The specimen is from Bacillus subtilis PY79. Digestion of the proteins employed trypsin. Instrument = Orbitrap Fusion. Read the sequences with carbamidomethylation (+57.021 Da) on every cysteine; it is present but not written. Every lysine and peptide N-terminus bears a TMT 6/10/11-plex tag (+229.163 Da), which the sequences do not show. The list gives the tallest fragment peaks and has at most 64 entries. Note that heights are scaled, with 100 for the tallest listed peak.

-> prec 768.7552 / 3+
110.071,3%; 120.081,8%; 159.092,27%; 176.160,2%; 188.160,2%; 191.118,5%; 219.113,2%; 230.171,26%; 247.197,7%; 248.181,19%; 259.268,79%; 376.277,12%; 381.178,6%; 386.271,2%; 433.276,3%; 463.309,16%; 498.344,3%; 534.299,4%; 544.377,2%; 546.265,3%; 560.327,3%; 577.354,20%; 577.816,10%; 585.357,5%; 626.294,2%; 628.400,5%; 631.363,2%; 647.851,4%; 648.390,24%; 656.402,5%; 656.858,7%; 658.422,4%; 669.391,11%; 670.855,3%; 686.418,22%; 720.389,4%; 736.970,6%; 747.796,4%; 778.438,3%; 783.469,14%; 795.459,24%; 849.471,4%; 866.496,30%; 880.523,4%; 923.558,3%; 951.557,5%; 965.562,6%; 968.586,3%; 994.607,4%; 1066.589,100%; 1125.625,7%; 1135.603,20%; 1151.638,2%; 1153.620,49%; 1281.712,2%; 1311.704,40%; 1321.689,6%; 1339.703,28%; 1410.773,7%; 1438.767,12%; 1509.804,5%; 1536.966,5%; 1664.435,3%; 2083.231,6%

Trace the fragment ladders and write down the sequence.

The neutral mass of the precursor (m/z 768.7552, 3+) is 2303.244 Da.

Beginning at water plus a proton (19.018), read the y ions from the C-terminus:
y1 376.277: +357.259 = K(+229.16)
y2 463.309: +87.032 = S
y3 577.354: +114.045 = N
y4 648.390: +71.036 = A
y5 795.459: +147.069 = F
y6 866.496: +71.037 = A
y7 965.562: +99.066 = V
y8 1151.638: +186.076 = W
Gap from the last y ion to MH+: 1152.61 = an unresolved gap

b ladder from the N-terminus, baseline proton = 1.007:
b1 386.271: +385.264 = R with the terminal +229.16
b 686.418: +300.147 = an unresolved gap
b 783.469: +97.051 = P
b 880.523: +97.054 = P
b 951.557: +71.034 = A
b 1066.589: +115.032 = D
b 1153.620: +87.031 = S
b 1339.703: +186.083 = W
b 1438.767: +99.064 = V
b 1509.804: +71.037 = A

Together the steps give R{300.147}PPADSWVAFANSK, with each open stretch written as its mass.

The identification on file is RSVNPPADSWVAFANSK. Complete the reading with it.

300.147: SVN, 300.143 by calculation
The whole peptide comes to 2303.243 Da, against 2303.244 measured.

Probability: 0.99
Assigned peaks:
1066.589  b8
1153.620  b9
1311.704  a10
866.496  y6
1339.703  b10
159.092  imm(W)
230.171  cleaved tag
648.390  y4
795.459  y5
686.418  b4
1135.603  b9-H2O
577.354  y3
463.309  y2
783.469  b5
376.277  y1
1438.767  b11
669.391  b4-NH3
120.081  imm(F)
1410.773  a11
1125.625  a9
1321.689  b10-H2O
381.178  PPAD internal
965.562  y7
1509.804  b12
951.557  b7
191.118  AF-CO internal
849.471  y6-NH3
658.422  a4
880.523  b6
778.438  y5-NH3
560.327  y3-NH3
631.363  y4-NH3
544.377  a3
386.271  b1
1151.638  y8
219.113  AF internal